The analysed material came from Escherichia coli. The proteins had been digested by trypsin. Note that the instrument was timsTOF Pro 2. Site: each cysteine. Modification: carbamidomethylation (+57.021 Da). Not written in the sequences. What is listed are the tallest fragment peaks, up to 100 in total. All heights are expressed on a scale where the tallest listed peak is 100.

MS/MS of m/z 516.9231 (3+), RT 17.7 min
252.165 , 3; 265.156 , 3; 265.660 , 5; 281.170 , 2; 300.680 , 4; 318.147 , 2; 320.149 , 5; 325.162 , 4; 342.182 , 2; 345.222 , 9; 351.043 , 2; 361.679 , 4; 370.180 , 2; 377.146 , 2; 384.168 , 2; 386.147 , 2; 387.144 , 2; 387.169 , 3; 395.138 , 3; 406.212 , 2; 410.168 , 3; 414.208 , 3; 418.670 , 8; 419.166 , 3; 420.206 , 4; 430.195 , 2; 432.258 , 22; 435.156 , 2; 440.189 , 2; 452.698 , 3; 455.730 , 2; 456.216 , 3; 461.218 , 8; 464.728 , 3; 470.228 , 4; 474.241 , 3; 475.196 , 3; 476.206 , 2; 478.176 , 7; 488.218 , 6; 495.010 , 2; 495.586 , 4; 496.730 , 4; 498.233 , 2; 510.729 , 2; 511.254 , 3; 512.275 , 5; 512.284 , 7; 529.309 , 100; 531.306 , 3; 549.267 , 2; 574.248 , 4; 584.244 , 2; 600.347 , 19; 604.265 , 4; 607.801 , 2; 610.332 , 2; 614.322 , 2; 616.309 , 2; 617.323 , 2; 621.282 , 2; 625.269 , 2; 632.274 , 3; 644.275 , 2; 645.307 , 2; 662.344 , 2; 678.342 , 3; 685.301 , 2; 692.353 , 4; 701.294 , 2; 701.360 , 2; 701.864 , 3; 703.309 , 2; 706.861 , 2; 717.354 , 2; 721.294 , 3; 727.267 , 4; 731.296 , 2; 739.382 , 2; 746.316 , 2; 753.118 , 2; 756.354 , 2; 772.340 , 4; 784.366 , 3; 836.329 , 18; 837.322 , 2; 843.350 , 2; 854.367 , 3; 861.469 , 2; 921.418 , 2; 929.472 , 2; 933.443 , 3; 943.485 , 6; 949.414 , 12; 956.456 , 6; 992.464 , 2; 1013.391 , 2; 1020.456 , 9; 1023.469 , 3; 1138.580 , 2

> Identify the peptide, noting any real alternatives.
M[Oxidation]GICKDDLAPSLGR (0.99)

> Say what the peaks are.
y5++ (265.156) | y6++ (300.680) | b3 (318.147) | y3 (345.222) | b7++ (418.670) | y4 (432.258) | b4 (478.176) | parent-CH4SO+++ (495.586) | b9++ (510.729) | y5-NH3 (512.284) | y5 (529.309) | y6 (600.347) | y11-NH3++ (607.801) | y11++ (616.309) | y13-H2O++ (692.353) | y13++ (701.360) | y13++ iso1 (701.864) | b6 (721.294) | b7 (836.329) | a8 (921.418) | y9 (943.485) | b8 (949.414) | b9-CH4SO (956.456) | b9 (1020.456)

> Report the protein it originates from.
UDP-N-acetylmuramate--L-alanyl-gamma-D-glutamyl-meso-2,6-diaminoheptandioate ligase (mpl, P37773), residues 367 to 380.

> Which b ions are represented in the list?
b3, b4, b6, b7, b8 and b9.